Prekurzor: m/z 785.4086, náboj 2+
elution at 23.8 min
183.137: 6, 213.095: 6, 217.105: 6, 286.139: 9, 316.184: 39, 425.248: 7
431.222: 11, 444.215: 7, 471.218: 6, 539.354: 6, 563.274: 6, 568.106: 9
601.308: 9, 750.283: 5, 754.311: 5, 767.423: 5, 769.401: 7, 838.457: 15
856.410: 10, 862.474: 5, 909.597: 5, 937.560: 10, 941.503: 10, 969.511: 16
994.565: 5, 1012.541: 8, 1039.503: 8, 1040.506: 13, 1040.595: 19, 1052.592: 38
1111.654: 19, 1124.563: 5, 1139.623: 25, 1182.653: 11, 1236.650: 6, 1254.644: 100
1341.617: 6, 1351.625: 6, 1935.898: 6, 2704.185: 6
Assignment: SDLREPASIAVDPLS
Assignment confidence: 75%
Alternatives: SDRLEPASIAVDPLS - 20%
Peak annotations under the best match: y3 (316.18); y4 (431.22); b5 (601.31); b7 (769.40); b8 (856.41); b9 (969.51); b10 (1040.51); b11 (1139.62); b12 (1254.64); b12-H2O (1236.65); a9 (941.50); a10 (1012.54); int. AVD (286.14); int. VDPL (425.25)

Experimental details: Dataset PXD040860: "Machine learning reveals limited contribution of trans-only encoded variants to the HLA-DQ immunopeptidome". The sample was taken from Homo sapiens. HLA-DQ affinity purification with SPVL3 antibody from cell pellets, acid elution, offline C18 RP-HPLC fractionation at pH 2 (2-min fractions), with iRT peptides added; nanoLC C18 gradient, TripleTOF 5600, positive mode IDA with CID. Sample details: run type: fraction series; strain: IHW09093; material: HLA-homozygous B lymphoblastoid cells; medium: RPMI with 15% fetal bovine serum and sodium pyruvate; extract: HLA-DQ-bound peptides (SPVL3 antibody affinity eluate); fraction: RP-HPLC fraction 21. No protease step here; the peptides were measured undigested. Spectra were acquired on TripleTOF 5600.